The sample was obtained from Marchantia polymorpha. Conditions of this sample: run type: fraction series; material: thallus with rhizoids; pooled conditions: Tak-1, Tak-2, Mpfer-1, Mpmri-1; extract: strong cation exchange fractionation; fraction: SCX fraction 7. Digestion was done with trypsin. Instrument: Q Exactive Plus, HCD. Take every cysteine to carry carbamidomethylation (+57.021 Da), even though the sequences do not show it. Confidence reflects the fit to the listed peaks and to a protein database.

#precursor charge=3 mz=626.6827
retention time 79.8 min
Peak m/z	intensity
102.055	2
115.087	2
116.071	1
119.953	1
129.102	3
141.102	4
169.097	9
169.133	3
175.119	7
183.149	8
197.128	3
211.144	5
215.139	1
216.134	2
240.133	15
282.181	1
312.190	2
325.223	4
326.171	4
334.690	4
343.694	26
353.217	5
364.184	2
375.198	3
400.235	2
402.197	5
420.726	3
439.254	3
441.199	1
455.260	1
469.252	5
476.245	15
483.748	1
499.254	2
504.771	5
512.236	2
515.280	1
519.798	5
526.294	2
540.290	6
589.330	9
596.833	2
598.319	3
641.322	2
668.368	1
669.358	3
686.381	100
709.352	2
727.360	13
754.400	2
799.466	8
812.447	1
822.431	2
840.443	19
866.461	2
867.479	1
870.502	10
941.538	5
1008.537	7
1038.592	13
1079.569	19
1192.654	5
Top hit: SKADPVELPAALPLTAER
Match confidence: 0.99
PTMs: none; Share of listed intensity explained: 94%; Bond coverage: 14 of 17; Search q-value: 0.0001; Neutral mass: 1877.026 Da; Order taken from the database: S1-K2, A3-D4, A16-E17
Matched peaks:
* 686.381 = y(6)
* 343.694 = y(6)(2+)
* 1079.569 = b(11)
* 840.443 = b(8)
* 476.245 = y(4)
* 240.133 = internal PAA
* 727.360 = b(7)
* 1038.592 = y(10)
* 870.502 = y(8)
* 169.097 = internal PA
* 589.330 = y(5)
* 183.149 = internal LP-28
* 799.466 = y(7)
* 175.119 = y(1)
* 1008.537 = b(10)
* 540.290 = b(11)(2+)
* 211.144 = internal LP
* 941.538 = y(9)
* 519.798 = y(10)(2+)
* 1192.654 = b(12)
* 402.197 = b(4)
* 504.771 = b(10)(2+)
* 353.217 = internal LPAA
* 469.252 = b(9)(2+)
* 141.102 = internal PA-28
* 326.171 = internal PVE
* 334.690 = y(6)-18(2+)
* 420.726 = b(8)(2+)
* 375.198 = y(3)
* 197.128 = internal PV
* 669.358 = y(6)-17
* 169.133 = internal PV-28
* 598.319 = b(6)
* 439.254 = internal PVEL
* 400.235 = y(7)(2+)
* 822.431 = b(8)-18
* 364.184 = b(7)(2+)
* 102.055 = imm. E
* 312.190 = internal PLT
* 596.833 = b(12)(2+)
* 216.134 = b(2)
* 499.254 = b(5)
* 709.352 = b(7)-18
* 282.181 = internal LPA
* 668.368 = y(6)-18
* 812.447 = a(8)
* 441.199 = internal DPVE
* 215.139 = internal LT